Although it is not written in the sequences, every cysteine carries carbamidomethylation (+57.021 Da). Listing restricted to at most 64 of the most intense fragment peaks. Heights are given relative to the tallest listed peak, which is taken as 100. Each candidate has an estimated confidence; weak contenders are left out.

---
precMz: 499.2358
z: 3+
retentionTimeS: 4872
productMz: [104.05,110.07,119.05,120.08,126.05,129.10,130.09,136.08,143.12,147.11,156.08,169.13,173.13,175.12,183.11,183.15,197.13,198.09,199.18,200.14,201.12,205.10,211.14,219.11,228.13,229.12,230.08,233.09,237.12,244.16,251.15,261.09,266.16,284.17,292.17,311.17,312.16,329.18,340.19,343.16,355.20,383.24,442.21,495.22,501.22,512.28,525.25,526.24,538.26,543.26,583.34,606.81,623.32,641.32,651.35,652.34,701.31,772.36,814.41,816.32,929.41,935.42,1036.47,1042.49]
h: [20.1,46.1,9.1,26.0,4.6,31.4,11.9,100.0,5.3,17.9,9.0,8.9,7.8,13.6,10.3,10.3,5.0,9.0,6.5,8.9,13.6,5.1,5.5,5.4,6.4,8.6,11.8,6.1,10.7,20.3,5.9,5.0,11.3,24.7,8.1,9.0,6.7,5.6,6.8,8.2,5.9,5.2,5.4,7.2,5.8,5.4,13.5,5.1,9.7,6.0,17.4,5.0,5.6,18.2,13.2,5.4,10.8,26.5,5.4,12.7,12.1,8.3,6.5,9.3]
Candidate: QSLMTYMEEVHK (0.99)
Modified residues: none; Formula: C64H102N16O21S2; Theoretical neutral mass: 1494.6847 Da; Error: +0.6 ppm; Explained intensity: 57%; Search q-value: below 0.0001; From protein: CPD (MEDL_19224, A0A8S3RAL8); Position in protein: 176-187; Measured neutral mass: 1494.686 Da
Interpreted peaks: 104.05 = immonium M | 110.07 = immonium H | 129.10 = y1-H2O | 130.09 = y1-NH3 | 136.08 = immonium Y | 147.11 = y1 | 173.13 = int SL-CO | 183.11 = int SL-H2O | 198.09 = b2-H2O | 201.12 = int SL | 205.10 = int MT-CO | 229.12 = int EV | 233.09 = int MT | 261.09 = int ME | 266.16 = y2-H2O | 284.17 = y2 | 311.17 = b3-H2O | 312.16 = b3-NH3 | 329.18 = b3 | 383.24 = y3 | 442.21 = b4-H2O | 495.22 = int EEVH | 512.28 = y4 | 543.26 = b5-H2O | 641.32 = y5 | 772.36 = y6 | 935.42 = y7 | 1036.47 = y8

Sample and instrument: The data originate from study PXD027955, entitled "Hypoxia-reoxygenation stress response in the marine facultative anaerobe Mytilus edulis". Organism(s): Mytilus edulis. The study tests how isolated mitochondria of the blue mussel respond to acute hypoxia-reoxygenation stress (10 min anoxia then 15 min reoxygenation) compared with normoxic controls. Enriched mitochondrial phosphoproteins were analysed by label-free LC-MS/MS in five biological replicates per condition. Recorded for this sample: material: digestive gland mitochondria; extract: phosphoprotein enrichment; treatment: hypoxia-reoxygenation (10 min anoxia, 15 min reoxygenation). The protein sample was treated with trypsin for digestion. Tandem mass spectra were obtained on Q Exactive.